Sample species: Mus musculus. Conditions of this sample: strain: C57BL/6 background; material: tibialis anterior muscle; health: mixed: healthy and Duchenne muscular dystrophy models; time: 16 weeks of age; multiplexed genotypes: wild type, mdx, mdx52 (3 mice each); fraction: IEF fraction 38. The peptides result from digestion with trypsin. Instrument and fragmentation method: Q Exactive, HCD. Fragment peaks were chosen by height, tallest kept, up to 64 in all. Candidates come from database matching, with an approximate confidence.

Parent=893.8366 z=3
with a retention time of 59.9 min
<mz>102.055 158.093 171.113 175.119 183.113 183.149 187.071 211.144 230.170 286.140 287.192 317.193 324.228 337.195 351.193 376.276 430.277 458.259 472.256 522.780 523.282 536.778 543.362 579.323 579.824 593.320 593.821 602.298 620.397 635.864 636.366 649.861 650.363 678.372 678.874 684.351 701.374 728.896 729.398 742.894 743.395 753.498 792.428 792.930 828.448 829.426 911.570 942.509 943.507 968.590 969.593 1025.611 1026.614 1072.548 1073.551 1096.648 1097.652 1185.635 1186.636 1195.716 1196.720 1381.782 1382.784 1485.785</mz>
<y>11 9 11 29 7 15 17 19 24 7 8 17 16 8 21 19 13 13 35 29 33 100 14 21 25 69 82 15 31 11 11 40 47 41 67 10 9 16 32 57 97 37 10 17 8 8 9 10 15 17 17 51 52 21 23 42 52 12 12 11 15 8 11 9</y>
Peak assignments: 536.778 [b7++], 743.395 [b11++ iso1], 593.821 [b8++ iso1], 593.320 [b8++], 678.874 [b10++ iso1], 742.894 [b11++], 1026.614 [y11 iso1], 1097.652 [y12 iso1], 1025.611 [y11], 650.363 [b9++ iso1], 1096.648 [y12], 678.372 [b10++], 649.861 [b9++], 753.498 [y7], 472.256 [b6++], 175.119 [y1], 230.170 [cleaved tag], 1073.551 [b7 iso1], 1072.548 [b7], 351.193 [b4++], 211.144 [int(PL)], 969.593 [y10 iso1], 792.930 [b12++ iso1], 187.071 [int(GE)], 968.590 [y10], 317.193 [y3], 324.228 [int(PLL)], 943.507 [b6], 1196.720 [y13 iso1], 183.149 [int(PL-CO)], 543.362 [y5], 430.277 [y4], 1186.636 [b8 iso1], 1185.635 [b8], 171.113 [int(LG)], 1382.784 [y15 iso1], 102.055 [imm. E], 1195.716 [y13], 792.428 [b12++], 684.351 [b4-NH3], 911.570 [y9], 158.093 [y1-NH3], 701.374 [b4], 287.192 [b1], 1381.782 [y15], 286.140 [int(GEV)]
Putative peptide: [TMT6plex]-GREELEELLGEVAGGGTPLLIAAR [confident]
Modifications: a TMT 6/10/11-plex tag on the N-terminus | Molecular formula: C114[13C]4H200N31[15N]O38 | Precursor mass error: +2.8 ppm | Matched intensity: 81% | Bond coverage: 17 of 23
Looks chimeric with: [TMT6plex]-AGEDVQLLIPFK[TMT6plex], 2+, precursor 894.54. Ions: 376.276 [y1], 602.298 [b4], 620.397 [y3], 829.426 [b6], 942.509 [b7]